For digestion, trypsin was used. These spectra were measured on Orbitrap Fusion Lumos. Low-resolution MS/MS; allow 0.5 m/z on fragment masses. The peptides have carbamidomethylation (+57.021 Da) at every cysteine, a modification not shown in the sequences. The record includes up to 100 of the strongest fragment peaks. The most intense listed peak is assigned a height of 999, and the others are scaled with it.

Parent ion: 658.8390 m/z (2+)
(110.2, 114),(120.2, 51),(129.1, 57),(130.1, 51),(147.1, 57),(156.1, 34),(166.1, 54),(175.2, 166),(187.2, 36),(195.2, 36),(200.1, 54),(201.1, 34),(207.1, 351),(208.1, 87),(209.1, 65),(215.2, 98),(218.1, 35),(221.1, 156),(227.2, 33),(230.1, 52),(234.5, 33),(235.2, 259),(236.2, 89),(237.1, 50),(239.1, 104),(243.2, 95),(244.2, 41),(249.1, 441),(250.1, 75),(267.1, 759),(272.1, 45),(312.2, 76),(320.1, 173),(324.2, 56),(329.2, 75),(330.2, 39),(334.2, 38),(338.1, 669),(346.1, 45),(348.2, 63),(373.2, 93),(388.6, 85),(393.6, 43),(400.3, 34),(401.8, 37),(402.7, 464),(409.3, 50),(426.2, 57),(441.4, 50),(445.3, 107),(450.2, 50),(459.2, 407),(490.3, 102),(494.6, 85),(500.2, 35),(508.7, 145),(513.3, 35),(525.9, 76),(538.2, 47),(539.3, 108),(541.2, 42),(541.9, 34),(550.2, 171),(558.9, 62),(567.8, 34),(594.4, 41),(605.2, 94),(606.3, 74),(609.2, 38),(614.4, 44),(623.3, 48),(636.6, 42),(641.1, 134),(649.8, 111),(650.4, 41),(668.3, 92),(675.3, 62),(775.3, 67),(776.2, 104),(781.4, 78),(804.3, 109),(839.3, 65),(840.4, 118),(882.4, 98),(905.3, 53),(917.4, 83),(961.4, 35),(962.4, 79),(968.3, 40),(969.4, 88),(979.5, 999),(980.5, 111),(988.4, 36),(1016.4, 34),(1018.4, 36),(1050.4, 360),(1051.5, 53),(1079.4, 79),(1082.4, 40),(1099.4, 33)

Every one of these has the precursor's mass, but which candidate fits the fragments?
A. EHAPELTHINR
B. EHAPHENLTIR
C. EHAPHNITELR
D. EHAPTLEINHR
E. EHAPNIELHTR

It is D, EHAPTLEINHR. Ion matches (b and y): 12 for A, 11 for B, 12 for C, 16 for D and 10 for E.

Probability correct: 99%
Ions assigned:
y1 175.2
y2 312.2
y3 426.2
y4 539.3
y5 668.3
y6 781.4
y7 882.4
y8 979.5
y8++ 490.3
y9 1050.4
b2 267.1
b3 338.1
y3-NH3 409.3
y8-H2O 961.4
b2-H2O 249.1
b3-H2O 320.1
b9-NH3 988.4
a2 239.1
precursor-H2O++ 649.8
imm. H 110.2
y8 isotope 980.5
y9 isotope 1051.5